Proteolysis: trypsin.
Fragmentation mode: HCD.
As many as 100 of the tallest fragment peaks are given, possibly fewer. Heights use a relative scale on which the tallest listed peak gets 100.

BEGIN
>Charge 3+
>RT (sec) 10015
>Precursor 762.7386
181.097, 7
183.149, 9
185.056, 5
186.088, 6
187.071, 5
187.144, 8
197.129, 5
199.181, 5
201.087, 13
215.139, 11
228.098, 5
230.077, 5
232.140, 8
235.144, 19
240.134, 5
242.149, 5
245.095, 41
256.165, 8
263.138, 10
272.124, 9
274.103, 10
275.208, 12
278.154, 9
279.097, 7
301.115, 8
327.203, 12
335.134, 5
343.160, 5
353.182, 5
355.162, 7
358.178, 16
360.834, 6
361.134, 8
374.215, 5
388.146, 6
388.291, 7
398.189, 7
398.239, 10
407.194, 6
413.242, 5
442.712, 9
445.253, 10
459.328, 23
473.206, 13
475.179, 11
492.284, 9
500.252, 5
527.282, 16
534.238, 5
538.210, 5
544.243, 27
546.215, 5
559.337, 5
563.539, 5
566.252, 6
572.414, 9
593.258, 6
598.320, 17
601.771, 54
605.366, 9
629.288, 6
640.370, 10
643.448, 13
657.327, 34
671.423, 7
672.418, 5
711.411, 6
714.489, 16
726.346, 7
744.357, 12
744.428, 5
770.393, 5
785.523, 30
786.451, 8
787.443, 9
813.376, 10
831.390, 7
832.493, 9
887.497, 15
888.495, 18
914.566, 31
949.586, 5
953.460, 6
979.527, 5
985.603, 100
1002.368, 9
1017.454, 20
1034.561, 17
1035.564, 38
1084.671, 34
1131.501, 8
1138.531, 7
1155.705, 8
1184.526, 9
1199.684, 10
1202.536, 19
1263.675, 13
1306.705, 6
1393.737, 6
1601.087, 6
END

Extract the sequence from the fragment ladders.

The 3+ precursor at m/z 762.7386 corresponds to a neutral mass of 2285.194 Da.

y series, read from the C-terminus, starting from water plus a proton (19.018):
y2 275.208: +256.190 = tentatively K + K
y3 388.291: +113.083 = L/I
y4 459.328: +71.037 = A
y5 572.414: +113.086 = L/I
y6 643.448: +71.034 = A
y7 714.489: +71.041 = A
y8 785.523: +71.034 = A
y9 914.566: +129.043 = E
y10 985.603: +71.037 = A
y11 1084.671: +99.068 = V
y12 1155.705: +71.034 = A
MH+ - last y ion: 1130.50 = a gap that this step does not resolve

b series read N-terminus first; origin at a proton (1.007):
b2 245.095: +244.088 = a gap consistent with D + E, or M(+15.99) + P
b3 358.178: +113.083 = L/I
b4 473.206: +115.028 = D
b5 544.243: +71.037 = A
b6 657.327: +113.084 = L/I
b7 744.357: +87.030 = S
b8 831.390: +87.033 = S
b ion 1017.454: +186.064 = a gap consistent with W, or A + D, or E + G
b ion 1131.501: +114.047 = N
b ion 1202.536: +71.035 = A

Sequence with mass gaps: <244.088>LDALSS<186.064>NAVAEAAALAL<256.190>. Each L may be isoleucine.

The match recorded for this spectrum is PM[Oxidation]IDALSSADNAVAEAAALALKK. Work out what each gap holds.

PM[Oxidation] weighs 244.088, for the gap of 244.088.
AD weighs 186.064, for the gap of 186.064.
KK weighs 256.190, for the gap of 256.190.
The whole peptide comes to 2285.194 Da, against 2285.194 measured.

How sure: 98%
Fragment ions: 181.097 is b2-CH4SO, 186.088 is internal-NA, 187.071 is internal-DA, 201.087 is internal-AE, 230.077 is internal-DN, 242.149 is internal-AVA, 245.095 is b2, 256.165 is internal-AAL, 272.124 is internal-AEA, 274.103 is internal-SAD, 275.208 is y2, 301.115 is internal-ADN, 327.203 is internal-AAAL, 343.160 is internal-AEAA, 358.178 is b3, 361.134 is internal-SSAD, 388.146 is internal-SADN, 388.291 is y3, 413.242 is internal-IDAL, 459.328 is y4, 473.206 is b4, 544.243 is b5, 572.414 is y5, 643.448 is y6, 657.327 is b6, 714.489 is y7, 726.346 is b7-H2O, 744.357 is b7, 785.523 is y8, 813.376 is b8-H2O, 831.390 is b8, 914.566 is y9, 953.460 is b10-CH4SO, 985.603 is y10, 1017.454 is b10, 1084.671 is y11, 1131.501 is b11, 1138.531 is b12-CH4SO, 1155.705 is y12, 1184.526 is b12-H2O, 1202.536 is b12